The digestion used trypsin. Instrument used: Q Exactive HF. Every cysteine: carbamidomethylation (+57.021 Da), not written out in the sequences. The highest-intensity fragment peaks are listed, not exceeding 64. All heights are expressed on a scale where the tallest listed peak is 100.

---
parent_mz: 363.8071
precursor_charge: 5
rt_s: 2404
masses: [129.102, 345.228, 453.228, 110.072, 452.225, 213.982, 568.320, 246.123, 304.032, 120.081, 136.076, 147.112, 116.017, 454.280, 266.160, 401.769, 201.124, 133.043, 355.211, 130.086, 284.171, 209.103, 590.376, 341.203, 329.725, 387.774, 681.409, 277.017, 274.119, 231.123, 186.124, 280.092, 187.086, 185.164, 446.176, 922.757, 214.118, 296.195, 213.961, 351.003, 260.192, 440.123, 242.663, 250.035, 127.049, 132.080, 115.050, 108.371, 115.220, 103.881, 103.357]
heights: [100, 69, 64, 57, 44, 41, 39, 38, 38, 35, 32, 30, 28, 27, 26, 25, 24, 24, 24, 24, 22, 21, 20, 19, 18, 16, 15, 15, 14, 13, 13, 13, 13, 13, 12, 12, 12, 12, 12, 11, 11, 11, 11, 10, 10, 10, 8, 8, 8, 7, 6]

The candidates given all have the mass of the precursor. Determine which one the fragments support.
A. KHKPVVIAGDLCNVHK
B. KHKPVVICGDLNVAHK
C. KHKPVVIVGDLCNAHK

B. Matching b and y ions: 6 for A, 11 for B and 7 for C.

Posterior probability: 99%
Ion assignments: 147.112 = y1 +K, 284.171 = y2 +H, 355.211 = y3 +A, 454.280 = y4 +V, 568.320 = y5 +N, 681.409 = y6 +L, 341.203 = y6^2, 266.160 = b2 +KH, 590.376 = b5 +KPV, 345.228 = b6^2 +V, 401.769 = b7^2 +I, 129.102 = y1-H2O, 130.086 = y1-NH3, 296.195 = PVV internal, 110.072 = imm. H, 133.043 = imm. C(cam)